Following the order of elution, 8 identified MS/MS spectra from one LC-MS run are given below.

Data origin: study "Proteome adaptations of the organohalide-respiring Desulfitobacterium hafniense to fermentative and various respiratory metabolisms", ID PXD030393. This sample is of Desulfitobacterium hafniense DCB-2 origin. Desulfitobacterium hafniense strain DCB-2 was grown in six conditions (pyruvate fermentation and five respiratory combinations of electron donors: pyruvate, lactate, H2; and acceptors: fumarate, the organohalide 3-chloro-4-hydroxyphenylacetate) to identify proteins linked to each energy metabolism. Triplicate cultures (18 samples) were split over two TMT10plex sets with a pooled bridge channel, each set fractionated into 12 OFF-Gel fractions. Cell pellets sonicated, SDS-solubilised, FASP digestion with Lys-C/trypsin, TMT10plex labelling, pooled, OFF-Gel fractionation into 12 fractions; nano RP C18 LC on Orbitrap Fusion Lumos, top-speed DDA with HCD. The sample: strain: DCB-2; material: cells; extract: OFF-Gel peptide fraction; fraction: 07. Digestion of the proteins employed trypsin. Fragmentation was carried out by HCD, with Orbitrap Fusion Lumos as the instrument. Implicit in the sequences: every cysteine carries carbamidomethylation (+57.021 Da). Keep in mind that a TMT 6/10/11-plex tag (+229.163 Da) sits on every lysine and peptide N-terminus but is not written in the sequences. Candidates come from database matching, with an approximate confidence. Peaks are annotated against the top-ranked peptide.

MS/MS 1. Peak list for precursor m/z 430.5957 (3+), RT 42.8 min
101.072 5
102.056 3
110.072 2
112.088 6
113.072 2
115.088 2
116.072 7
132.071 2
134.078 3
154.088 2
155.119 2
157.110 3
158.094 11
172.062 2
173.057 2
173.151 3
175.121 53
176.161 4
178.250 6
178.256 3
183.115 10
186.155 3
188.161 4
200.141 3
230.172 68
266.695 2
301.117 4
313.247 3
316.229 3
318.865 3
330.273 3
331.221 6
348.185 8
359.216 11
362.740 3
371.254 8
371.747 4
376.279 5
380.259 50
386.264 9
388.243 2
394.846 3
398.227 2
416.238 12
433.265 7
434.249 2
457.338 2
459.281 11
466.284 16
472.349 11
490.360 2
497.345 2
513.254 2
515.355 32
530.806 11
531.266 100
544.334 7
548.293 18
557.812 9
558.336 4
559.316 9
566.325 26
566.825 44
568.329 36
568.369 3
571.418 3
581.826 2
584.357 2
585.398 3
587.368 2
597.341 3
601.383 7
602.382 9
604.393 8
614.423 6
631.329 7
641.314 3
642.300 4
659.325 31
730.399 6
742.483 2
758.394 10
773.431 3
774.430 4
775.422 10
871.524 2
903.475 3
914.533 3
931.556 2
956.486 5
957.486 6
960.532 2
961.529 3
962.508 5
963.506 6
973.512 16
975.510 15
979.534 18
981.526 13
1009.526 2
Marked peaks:
  175.12 y1+ +R
  266.70 y2++ +K
  316.23 y3++ +V
  380.26 y4++ +Q
  931.56 y6+ +GD
  466.28 y6++
  359.22 b1+ +E
  416.24 b2+ +G
  531.27 b3+ +D
  659.33 b4+ +Q
  758.39 b5+ +V
  558.34 b6++ +K
  157.11 y1-H2O+
  158.09 y1-NH3+
  515.36 y2-NH3+
  614.42 y3-NH3+
  742.48 y4-NH3+
  371.75 y4-NH3++
  914.53 y6-NH3+
  398.23 b2-H2O+
  513.25 b3-H2O+
  641.31 b4-H2O+
  642.30 b4-NH3+
  331.22 a1+
  388.24 a2+
  631.33 a4+
  730.40 a5+
  301.12 GDQ internal
  585.40 QVK internal
  101.07 Imm-Q
  102.06 Imm-E
  112.09 Imm-R-NH3
  230.17 whole tag
Call: EGDQVKR, probability 99%
Mods: only the fixed ones
Formula: C49[13C]8H98N14[15N]2O17
Theoretical neutral mass: 1288.7505 Da
Precursor error: +11.4 ppm

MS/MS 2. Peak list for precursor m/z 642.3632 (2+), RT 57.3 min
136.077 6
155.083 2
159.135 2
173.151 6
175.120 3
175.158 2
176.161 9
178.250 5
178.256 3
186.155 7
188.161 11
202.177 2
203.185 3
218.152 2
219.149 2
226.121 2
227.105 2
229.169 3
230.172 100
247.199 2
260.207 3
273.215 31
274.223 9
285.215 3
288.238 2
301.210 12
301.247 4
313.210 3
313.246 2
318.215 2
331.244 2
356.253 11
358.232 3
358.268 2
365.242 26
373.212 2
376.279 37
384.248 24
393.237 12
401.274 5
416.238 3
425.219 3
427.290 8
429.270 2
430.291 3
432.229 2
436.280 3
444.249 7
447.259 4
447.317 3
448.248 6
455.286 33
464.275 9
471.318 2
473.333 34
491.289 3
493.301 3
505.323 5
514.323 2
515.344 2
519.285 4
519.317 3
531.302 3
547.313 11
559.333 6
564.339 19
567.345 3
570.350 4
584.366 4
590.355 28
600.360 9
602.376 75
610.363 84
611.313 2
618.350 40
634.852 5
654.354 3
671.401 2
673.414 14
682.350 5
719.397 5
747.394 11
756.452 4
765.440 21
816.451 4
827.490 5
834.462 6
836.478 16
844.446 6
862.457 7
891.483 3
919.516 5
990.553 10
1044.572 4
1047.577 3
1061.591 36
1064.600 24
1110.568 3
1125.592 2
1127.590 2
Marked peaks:
  376.28 y1+ +K
  473.33 y2+ +P
  602.38 y3+ +E
  673.41 y4+ +A
  891.48 y6+ +AM[Oxidation]
  393.24 b1+ +Y
  464.28 b2+ +A
  611.31 b3+ +M[Oxidation]
  682.35 b4+ +A
  358.27 y1-H2O+
  584.37 y3-H2O+
  756.45 y5-CH4SO+
  827.49 y6-CH4SO+
  547.31 b3-CH4SO+
  618.35 b4-CH4SO+
  747.39 b5-CH4SO+
  844.45 b6-CH4SO+
  365.24 a1+
  436.28 a2+
  654.35 a4+
  610.36 prec-CH4SO++
  136.08 Imm-Y
  230.17 whole tag
Call: YAM[Oxidation]AEPK, probability 99%
Mods: oxidation on M3
Formula: C52[13C]8H96N10[15N]2O16S
Theoretical neutral mass: 1282.6997 Da
Precursor error: +9.5 ppm

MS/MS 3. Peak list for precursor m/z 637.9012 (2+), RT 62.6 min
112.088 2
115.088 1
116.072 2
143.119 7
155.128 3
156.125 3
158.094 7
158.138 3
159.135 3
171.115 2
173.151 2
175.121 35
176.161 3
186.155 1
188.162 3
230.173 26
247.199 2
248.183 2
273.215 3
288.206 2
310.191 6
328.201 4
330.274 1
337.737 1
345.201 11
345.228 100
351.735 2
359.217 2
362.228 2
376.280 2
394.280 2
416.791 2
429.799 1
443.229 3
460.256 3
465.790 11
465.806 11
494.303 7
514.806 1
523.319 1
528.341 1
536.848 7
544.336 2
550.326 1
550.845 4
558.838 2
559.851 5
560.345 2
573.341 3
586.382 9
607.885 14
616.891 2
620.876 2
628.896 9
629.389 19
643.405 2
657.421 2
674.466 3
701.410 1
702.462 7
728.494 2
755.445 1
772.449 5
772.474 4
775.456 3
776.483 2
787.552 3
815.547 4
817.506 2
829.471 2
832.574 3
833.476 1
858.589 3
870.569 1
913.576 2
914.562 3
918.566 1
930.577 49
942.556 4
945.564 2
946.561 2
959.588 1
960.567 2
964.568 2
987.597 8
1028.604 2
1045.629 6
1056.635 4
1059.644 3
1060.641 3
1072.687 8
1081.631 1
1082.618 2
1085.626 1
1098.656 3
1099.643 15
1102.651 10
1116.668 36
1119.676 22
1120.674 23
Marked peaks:
  175.12 y1+ +R
  288.21 y2+ +I
  345.23 y3+ +G
  460.26 y4+ +D
  573.34 y5+ +L
  465.81 y6++ +K
  345.20 b1+ +D
  702.46 b2+ +K
  815.55 b3+ +L
  930.58 b4+ +D
  465.79 b4++
  987.60 b5+ +G
  494.30 b5++
  550.85 b6++ +I
  158.09 y1-NH3+
  328.20 y3-NH3+
  443.23 y4-NH3+
  913.58 y6-NH3+
  674.47 a2+
  787.55 a3+
  628.90 prec-H2O++
  629.39 prec-NH3++
  143.12 GI-CO internal
  171.12 GI internal
  586.38 KLD internal
  643.41 KLDG internal
  112.09 Imm-R-NH3
  230.17 whole tag
Call: DKLDGIR, probability 99%
Mods: only the fixed ones
Formula: C50[13C]8H101N13[15N]2O16
Theoretical neutral mass: 1273.7760 Da
Precursor error: +9.3 ppm

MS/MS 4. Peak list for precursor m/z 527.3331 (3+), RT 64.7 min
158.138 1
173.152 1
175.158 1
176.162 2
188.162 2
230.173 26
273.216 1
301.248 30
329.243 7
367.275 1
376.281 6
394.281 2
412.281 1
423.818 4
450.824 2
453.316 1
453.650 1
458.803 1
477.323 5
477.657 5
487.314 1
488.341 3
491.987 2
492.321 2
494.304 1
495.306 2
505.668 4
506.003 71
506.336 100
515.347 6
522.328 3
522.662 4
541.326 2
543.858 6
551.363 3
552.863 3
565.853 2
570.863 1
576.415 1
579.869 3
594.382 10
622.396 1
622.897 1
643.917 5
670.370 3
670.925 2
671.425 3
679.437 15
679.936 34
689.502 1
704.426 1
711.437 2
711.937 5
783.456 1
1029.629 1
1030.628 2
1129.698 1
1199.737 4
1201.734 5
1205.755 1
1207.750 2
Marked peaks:
  376.28 y1+ +K
  367.28 y2++ +K
  423.82 y3++ +L
  488.34 y4++ +E
  552.86 y5++ +E
  329.24 b1+ +V
  543.86 y5-H2O++
  412.28 b2-CH4SO+
  541.33 b3-CH4SO+
  670.37 b4-CH4SO+
  783.46 b5-CH4SO+
  301.25 a1+
  506.00 prec-CH4SO+++
  230.17 whole tag
  506.34 prec-CH4SO+++ isotope
Call: VM[Oxidation]EELKK, probability 90%
Mods: oxidation on M2
Formula: C62[13C]12H129N12[15N]3O19S
Theoretical neutral mass: 1578.9624 Da
Precursor error: +9.6 ppm

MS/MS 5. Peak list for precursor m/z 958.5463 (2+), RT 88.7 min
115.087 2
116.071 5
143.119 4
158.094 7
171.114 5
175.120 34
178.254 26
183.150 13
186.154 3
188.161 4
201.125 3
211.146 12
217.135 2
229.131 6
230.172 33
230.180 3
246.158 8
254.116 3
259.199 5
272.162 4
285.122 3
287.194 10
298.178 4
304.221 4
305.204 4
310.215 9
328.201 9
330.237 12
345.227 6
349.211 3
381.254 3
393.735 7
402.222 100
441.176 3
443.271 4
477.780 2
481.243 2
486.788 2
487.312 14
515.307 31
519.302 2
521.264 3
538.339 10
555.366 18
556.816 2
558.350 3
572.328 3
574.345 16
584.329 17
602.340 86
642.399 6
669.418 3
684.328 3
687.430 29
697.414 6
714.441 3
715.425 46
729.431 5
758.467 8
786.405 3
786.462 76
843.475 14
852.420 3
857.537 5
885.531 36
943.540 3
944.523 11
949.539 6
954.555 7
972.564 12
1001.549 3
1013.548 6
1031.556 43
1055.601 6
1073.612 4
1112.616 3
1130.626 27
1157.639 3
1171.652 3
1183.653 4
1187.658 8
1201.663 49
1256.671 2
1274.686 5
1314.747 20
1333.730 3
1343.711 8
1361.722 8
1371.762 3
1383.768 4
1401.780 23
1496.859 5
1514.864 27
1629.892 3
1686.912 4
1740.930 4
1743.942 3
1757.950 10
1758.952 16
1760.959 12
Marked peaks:
  175.12 y1+ +R
  246.16 y2+ +A
  345.23 y3+ +V
  555.37 y5+ +PI
  642.40 y6+ +S
  729.43 y7+ +S
  843.48 y9+ +GG
  944.52 y10+ +T
  1031.56 y11+ +S
  1201.66 y13+ +AV
  1314.75 y14+ +I
  1401.78 y15+ +S
  1514.86 y16+ +L
  1629.89 y17+ +D
  287.19 b1+ +G
  402.22 b2+ +D
  515.31 b3+ +L
  602.34 b4+ +S
  715.43 b5+ +I
  786.46 b6+ +A
  885.53 b7+ +V
  972.56 b8+ +S
  1073.61 b9+ +T
  1130.63 b10+ +G
  1187.66 b11+ +G
  1274.69 b12+ +S
  1361.72 b13+ +S
  158.09 y1-NH3+
  229.13 y2-NH3+
  328.20 y3-NH3+
  538.34 y5-NH3+
  1013.55 y11-H2O+
  556.82 y12-H2O++
  1183.65 y13-H2O+
  1383.77 y15-H2O+
  1496.86 y16-H2O+
  584.33 b4-H2O+
  697.41 b5-H2O+
  954.56 b8-H2O+
  1055.60 b9-H2O+
  1112.62 b10-H2O+
  1256.67 b12-H2O+
  1343.71 b13-H2O+
  259.20 a1+
  487.31 a3+
  574.35 a4+
  687.43 a5+
  758.47 a6+
  857.54 a7+
  1333.73 a13+
  949.54 prec-H2O++
  143.12 AV-CO internal
  171.11 AV internal
  183.15 PI-CO internal
  201.13 LS internal
  211.15 PI internal
  272.16 SIA internal
  298.18 SPI internal
  310.22 PIV internal
  381.25 PIVA internal
  230.17 whole tag
Call: GDLSIAVSTGGSSPIVAR, probability 99%
Mods: only the fixed ones
Formula: C79[13C]4H143N22[15N]O28
Theoretical neutral mass: 1915.0577 Da
Precursor error: +10.6 ppm

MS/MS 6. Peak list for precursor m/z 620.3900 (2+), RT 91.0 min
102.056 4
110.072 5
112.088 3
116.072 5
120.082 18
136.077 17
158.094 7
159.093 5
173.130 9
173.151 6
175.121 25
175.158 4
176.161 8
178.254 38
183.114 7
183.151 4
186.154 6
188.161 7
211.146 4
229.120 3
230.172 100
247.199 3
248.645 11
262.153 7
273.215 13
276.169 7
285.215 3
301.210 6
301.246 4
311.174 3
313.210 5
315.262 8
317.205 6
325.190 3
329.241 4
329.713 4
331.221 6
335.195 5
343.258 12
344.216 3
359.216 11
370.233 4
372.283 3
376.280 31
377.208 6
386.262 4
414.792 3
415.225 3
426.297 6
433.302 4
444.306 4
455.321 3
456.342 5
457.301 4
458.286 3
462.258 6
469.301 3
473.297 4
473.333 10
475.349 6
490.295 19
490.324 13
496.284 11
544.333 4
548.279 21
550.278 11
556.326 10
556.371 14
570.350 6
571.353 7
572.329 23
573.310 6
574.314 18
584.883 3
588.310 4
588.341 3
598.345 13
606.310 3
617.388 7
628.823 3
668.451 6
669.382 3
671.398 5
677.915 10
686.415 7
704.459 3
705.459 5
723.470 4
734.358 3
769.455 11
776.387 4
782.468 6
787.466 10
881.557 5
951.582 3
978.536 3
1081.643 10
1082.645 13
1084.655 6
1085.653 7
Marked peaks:
  175.12 y1+ +R
  668.45 y6+
  881.56 y8+ +VN
  359.22 b1+ +E
  458.29 b2+ +V
  572.33 b3+ +N
  669.38 b4+ +P
  782.47 b5+ +L
  158.09 y1-NH3+
  331.22 a1+
  544.33 a3+
  102.06 Imm-E
  112.09 Imm-R-NH3
  230.17 whole tag
Call: EVNPLVALR, probability 90%
Mods: only the fixed ones
Formula: C53[13C]4H99N14[15N]O15
Theoretical neutral mass: 1238.7550 Da
Precursor error: +8.5 ppm

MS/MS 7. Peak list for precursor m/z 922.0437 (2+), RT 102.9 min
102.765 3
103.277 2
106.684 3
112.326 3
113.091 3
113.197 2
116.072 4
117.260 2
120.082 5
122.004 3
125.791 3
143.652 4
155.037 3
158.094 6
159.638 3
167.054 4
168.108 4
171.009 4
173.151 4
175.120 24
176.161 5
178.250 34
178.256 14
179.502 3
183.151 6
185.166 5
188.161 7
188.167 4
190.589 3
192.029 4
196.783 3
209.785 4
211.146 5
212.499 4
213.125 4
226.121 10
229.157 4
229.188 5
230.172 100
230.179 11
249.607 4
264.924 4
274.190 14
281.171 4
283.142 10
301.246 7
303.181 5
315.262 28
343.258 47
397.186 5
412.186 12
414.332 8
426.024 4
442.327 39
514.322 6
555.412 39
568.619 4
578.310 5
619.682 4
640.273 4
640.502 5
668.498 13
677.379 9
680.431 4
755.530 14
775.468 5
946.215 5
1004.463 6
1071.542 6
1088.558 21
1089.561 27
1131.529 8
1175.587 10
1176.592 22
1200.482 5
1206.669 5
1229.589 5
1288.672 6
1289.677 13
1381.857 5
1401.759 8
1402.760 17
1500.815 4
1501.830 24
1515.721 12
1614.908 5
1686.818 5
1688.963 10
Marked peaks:
  175.12 y1+ +R
  303.18 y2+ +Q
  578.31 y4+ +FQ
  677.38 y5+ +V
  1088.56 y9+
  1175.59 y10+ +S
  1288.67 y11+ +L
  1401.76 y12+ +L
  343.26 b1+ +I
  442.33 b2+ +V
  555.41 b3+ +L
  668.50 b4+ +L
  755.53 b5+ +S
  158.09 y1-NH3+
  1071.54 y9-NH3+
  315.26 a1+
  414.33 a2+
  640.50 a4+
  283.14 PQG internal
  412.19 PQGE internal
  120.08 Imm-F
  230.17 whole tag
  1089.56 y9+ isotope
Call: IVLLSPQGEVFQQR, probability 99%
Mods: only the fixed ones
Formula: C81[13C]4H140N21[15N]O23
Theoretical neutral mass: 1842.0566 Da
Precursor error: +8.8 ppm

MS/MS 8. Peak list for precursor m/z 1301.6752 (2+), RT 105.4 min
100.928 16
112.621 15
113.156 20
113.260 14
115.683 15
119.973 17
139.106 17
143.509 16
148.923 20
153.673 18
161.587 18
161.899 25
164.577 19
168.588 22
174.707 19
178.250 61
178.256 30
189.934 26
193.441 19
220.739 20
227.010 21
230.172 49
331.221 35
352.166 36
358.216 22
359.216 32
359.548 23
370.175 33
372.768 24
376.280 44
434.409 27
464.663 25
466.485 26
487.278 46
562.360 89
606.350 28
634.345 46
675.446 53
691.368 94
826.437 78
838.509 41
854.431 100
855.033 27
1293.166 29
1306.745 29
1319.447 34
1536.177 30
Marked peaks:
  376.28 y1+ +K
  562.36 y2+ +W
  675.45 y3+ +L
  838.51 y4+ +Y
  1306.75 y9+
  826.44 y13++
  359.22 b1+ +E
  487.28 b2+ +Q
  634.35 b3+ +F
  691.37 b4+ +G
  854.43 b5+ +Y
  331.22 a1+
  606.35 a3+
  1293.17 prec-NH3++
  370.18 APSN internal
  230.17 whole tag
Call: EQFGYPGGCAPSNAVYLWK, probability 99%
Mods: only the fixed ones
Formula: C115[13C]8H178N26[15N]2O32S
Theoretical neutral mass: 2601.3092 Da
Precursor error: +10.2 ppm